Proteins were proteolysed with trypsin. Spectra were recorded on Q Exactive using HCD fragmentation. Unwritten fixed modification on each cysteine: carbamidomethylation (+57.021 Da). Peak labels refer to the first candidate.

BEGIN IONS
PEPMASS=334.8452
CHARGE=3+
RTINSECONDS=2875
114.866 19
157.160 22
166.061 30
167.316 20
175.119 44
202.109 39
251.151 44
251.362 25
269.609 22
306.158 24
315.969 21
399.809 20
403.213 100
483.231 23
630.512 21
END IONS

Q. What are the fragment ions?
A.
- 175.119: y1
- 306.158: y2
- 403.213: y3
- 202.109: y3^2
- 251.151: b2
- 483.231: b4-H2O

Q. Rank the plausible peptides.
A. IHYSVPMR
Assignment confidence: highly likely, 95%
Other possibilities: none